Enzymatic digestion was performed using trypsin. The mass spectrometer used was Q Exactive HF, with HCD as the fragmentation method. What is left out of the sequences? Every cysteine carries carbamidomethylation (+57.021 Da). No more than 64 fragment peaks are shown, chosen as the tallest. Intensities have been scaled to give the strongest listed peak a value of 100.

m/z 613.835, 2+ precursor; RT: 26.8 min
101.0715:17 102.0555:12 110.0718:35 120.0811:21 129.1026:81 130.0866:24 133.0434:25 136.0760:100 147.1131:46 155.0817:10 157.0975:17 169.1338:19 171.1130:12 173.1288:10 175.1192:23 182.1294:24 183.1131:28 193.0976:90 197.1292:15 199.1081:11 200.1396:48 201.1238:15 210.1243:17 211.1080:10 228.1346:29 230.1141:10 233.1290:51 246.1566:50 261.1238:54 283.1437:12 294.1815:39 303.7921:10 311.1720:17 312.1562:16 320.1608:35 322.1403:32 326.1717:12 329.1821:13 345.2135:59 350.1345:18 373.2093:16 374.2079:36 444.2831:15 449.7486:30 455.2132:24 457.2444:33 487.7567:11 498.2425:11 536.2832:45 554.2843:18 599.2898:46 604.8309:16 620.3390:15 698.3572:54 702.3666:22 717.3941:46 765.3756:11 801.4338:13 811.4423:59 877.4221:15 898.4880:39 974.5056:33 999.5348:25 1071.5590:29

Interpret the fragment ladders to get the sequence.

In neutral form, the 2+ precursor at m/z 613.835 has a mass of 1225.655 Da.

y series, C-terminal residue first, counted from water plus a proton (19.018):
y1 147.1131: +128.0953 = K
y3 345.2135: +198.1004 = a mass that would fit P + T
y4 444.2831: +99.0696 = V
y6 702.3666: +258.0835 = possibly E + E
y7 801.4338: +99.0672 = V
y8 898.4880: +97.0542 = P
y9 999.5348: +101.0468 = T
Delta (MH+ - last y): 227.13 = a mass that would fit A + R, or L/I + N, or Q + V

From the N-terminus, the b series, with one proton (1.007) as its origin:
b2 228.1346: +227.1273 = a mass that would fit A + R, or L/I + N, or Q + V
b3 329.1821: +101.0475 = T

Partial sequence: {227.1273}TPV{258.0835}V{198.1004}K.

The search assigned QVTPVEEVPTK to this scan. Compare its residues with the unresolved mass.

QV weighs 227.127, for the gap of 227.1273.
EE weighs 258.085, for the gap of 258.0835.
PT weighs 198.100, for the gap of 198.1004.
Peptide mass: 1225.655 Da (calculated).

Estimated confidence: 0.99
Peak assignments: 147.1131 (y1), 345.2135 (y3), 444.2831 (y4), 702.3666 (y6), 801.4338 (y7), 898.4880 (y8), 449.7486 (y8++), 999.5348 (y9), 228.1346 (b2), 329.1821 (b3), 129.1026 (y1-H2O), 130.0866 (y1-NH3), 210.1243 (b2-H2O), 211.1080 (b2-NH3), 311.1720 (b3-H2O), 312.1562 (b3-NH3), 765.3756 (b7-H2O), 101.0715 (a1), 200.1396 (a2), 604.8309 (parent-H2O++), 326.1717 (internal-PVE), 455.2132 (internal-PVEE), 554.2843 (internal-PVEEV), 102.0555 (E immonium)